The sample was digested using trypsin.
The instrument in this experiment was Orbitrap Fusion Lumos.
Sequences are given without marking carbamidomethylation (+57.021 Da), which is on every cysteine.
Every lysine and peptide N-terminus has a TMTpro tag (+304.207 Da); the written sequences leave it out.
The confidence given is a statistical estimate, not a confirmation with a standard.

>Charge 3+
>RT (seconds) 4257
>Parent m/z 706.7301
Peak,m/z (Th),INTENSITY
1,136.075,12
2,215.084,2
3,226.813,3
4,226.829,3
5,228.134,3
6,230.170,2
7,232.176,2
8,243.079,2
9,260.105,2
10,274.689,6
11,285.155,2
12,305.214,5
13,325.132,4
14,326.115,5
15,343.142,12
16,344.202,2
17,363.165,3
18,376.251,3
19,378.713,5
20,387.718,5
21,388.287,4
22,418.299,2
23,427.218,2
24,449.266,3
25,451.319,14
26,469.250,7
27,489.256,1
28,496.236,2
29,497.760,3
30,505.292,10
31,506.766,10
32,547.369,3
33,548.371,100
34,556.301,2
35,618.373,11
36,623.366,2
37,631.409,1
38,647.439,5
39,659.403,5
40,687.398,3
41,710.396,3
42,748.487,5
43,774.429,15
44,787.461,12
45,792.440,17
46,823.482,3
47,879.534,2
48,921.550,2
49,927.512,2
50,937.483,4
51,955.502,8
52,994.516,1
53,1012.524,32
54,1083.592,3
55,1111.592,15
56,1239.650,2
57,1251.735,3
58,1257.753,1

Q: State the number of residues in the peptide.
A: Length: 14 residues.

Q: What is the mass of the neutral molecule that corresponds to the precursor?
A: Result 2117.168 Da; calc: (m/z − 1.00728) × 3.

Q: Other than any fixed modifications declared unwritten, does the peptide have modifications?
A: No, none.

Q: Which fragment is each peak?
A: 451.319 -> y1 +K, 548.371 -> y2 +P, 274.689 -> y2²⁺, 647.439 -> y3 +V, 748.487 -> y4 +T, 879.534 -> y5 +M, 376.251 -> b1 +A, 505.292 -> b2 +E, 618.373 -> b3 +I, 792.440 -> b5 +SS, 955.502 -> b6 +Y, 1012.524 -> b7 +G, 1111.592 -> b8 +V, 1239.650 -> b9 +Q, 687.398 -> b4-H2O, 774.429 -> b5-H2O, 994.516 -> b7-H2O, 927.512 -> a6, 1083.592 -> a8, 228.134 -> internal-VQ, 260.105 -> internal-QM, 285.155 -> internal-GVQ, 136.075 -> immonium Y, 305.214 -> whole tag

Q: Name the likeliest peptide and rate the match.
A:
- AEISSYGVQMTVPK, probability 99%

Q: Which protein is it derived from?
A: Putative transcriptional regulator (Bd3101, Q6MIQ0), residues 258 to 271.

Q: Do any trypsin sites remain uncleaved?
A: No.

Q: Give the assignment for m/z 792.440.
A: The ion observed at m/z 792.440 is b5. It represents the first 5 residues (AEISS), charge 1+.

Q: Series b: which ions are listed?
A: b1, b2, b3, b5, b6, b7, b8 and b9.